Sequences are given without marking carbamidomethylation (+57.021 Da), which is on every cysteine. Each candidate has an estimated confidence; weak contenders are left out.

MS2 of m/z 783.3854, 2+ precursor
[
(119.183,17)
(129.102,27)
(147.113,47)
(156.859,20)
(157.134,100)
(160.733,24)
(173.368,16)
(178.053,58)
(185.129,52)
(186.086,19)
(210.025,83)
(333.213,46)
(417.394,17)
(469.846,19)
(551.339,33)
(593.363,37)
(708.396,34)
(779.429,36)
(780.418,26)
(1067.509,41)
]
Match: AIANECQAN(+0.98)FISVK
Conf.: 0.99
Modified residues: deamidation on N9; Error: +0.4 ppm; Explained intensity: 58%; Backbone bonds with an ion: 7 of 13; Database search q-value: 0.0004; Neutral mass: 1564.756 Da
Fragment assignments:
147.11  y1
333.21  y3
593.36  y5
708.40  y6
779.43  y7
1067.51  y9
185.13  b2
129.10  y1-H2O
157.13  a2
186.09  internal AN

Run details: Enzyme used for proteolysis: trypsin. The mass spectrometer used was Q Exactive, with HCD as the fragmentation method.